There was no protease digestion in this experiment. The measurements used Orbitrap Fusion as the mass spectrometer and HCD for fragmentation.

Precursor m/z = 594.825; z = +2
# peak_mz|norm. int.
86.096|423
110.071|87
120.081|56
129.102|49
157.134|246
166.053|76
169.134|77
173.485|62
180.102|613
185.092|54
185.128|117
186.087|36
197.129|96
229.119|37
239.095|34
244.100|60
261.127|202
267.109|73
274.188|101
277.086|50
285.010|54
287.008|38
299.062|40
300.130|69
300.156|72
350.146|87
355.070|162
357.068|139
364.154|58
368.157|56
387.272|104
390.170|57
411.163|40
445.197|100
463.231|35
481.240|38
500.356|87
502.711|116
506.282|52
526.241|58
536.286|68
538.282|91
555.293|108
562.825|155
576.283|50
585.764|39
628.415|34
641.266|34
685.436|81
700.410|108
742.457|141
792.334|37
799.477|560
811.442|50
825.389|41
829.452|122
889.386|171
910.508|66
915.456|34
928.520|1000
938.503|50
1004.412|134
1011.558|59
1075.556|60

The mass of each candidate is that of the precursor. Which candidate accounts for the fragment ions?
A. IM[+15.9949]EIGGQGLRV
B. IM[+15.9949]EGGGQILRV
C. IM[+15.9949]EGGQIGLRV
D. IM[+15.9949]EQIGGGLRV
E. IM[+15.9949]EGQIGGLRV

Best fit: B
Matching b and y ions: 10 for A, 14 for B, 12 for C, 10 for D and 11 for E.

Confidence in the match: confident, 99%
Annotated peaks: y9 928.52 | y8 799.48 | imm L/I 86.10 | b2 261.13 | prec-CH4SO 2+ 562.83 | y7 742.46 | y3 387.27 | y2 274.19 | b2-CH4SO 197.13 | y10 2+ 538.28 | y4 500.36 | y6 685.44 | internal-GGGQ 300.13 | b10 2+ 536.29 | y9-H2O 910.51 | y10 1075.56 | y10-CH4SO 1011.56 | b3 390.17 | y10-CH4SO 2+ 506.28 | internal-M[+15.9949]E 277.09 | internal-GQ 186.09 | y5 628.42 | b9 915.46
Probably co-isolated: AIDPFGHSPTM[+15.9949], 2+, precursor 594.77. Ions: y1 166.05 | b2 185.13 | b3 300.16 | y3 364.15 | y7 792.33 | b8 825.39 | y8 889.39 | y9 1004.41